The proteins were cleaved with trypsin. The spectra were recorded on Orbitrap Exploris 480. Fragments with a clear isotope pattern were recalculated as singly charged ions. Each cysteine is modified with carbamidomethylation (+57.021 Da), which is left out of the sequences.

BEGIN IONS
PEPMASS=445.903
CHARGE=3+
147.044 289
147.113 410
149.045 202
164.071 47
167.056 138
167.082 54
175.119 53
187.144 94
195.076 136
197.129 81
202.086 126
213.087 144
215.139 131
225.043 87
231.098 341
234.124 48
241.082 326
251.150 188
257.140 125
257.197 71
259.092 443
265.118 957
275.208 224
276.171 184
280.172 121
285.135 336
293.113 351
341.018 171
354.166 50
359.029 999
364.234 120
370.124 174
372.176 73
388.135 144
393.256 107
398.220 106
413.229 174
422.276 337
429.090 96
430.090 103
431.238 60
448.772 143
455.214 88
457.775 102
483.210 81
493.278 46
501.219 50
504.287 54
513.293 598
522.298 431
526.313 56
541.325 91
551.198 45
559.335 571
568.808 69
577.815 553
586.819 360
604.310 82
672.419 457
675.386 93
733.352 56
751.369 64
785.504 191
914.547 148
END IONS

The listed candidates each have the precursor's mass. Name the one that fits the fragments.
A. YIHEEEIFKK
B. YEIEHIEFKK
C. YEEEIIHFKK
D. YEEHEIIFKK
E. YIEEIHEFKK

Answer: C, YEEEIIHFKK. Matched b and y ions stand at 4 for A, 6 for B, 14 for C, 8 for D and 4 for E.

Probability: 0.99
Fragment assignments:
265.118 → a2
513.293 → y8-H2O++
559.335 → y4
577.815 → y9-H2O++
672.419 → y5
259.092 → internal-EE
522.298 → y8++
147.113 → y1
586.819 → y9++
293.113 → b2
231.098 → internal-EE-CO
422.276 → y3
285.135 → internal-HF
241.082 → internal-EE-H2O
275.208 → y2
785.504 → y6
251.150 → internal-IH
276.171 → internal-FK
413.229 → internal-HFK
370.124 → internal-EEE-H2O
914.547 → y7
388.135 → internal-EEE
448.772 → y7-H2O++
257.140 → internal-HF-CO
280.172 → y4++
364.234 → internal-IIH
393.256 → y6++
398.220 → internal-IHF
457.775 → y7++
541.325 → y4-H2O
372.176 → internal-EEI
257.197 → y2-H2O
526.313 → internal-IHFK
501.219 → internal-EEEI
354.166 → internal-EEI-H2O
493.278 → internal-EIIH
551.198 → b4